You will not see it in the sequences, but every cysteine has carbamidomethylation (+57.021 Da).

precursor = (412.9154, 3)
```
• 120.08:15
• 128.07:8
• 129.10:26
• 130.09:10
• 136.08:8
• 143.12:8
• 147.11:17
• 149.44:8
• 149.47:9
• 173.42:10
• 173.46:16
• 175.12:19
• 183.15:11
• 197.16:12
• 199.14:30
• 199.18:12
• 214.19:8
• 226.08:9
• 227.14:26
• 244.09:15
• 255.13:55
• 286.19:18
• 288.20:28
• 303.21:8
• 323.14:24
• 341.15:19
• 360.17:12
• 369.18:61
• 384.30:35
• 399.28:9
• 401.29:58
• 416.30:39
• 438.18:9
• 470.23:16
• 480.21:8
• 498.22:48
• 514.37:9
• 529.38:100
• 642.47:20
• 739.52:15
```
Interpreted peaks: 529.38 y4, 369.18 b3, 255.13 b2, 498.22 b4, 416.30 y3, 227.14 a2, 129.10 y1-H2O, 323.14 internal NEP-H2O, 642.47 y5, 341.15 internal NEP, 286.19 y2-NH3, 147.11 y1, 470.23 a4, 244.09 internal EN, 739.52 y6, 130.09 y1-NH3, 226.08 internal EN-H2O, 399.28 y3-NH3, 303.21 y2, 480.21 b4-H2O
Putative peptide: (+26)-VENEPIIIRK (confidence 0.90)
Mods: an acetaldehyde adduct on the N-terminus
Monoisotopic mass: 1235.7238 Da
Precursor error: +0.5 ppm
Intensity explained: 63%
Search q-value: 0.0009
Species: Fusobacterium nucleatum

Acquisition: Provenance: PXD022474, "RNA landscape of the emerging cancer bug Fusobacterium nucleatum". Organism of origin: Fusobacterium nucleatum subsp. nucleatum ATCC 23726. The sample: strain: ATCC 23726. The enzyme used for digestion was trypsin. Which instrument and fragmentation? Orbitrap Fusion and HCD.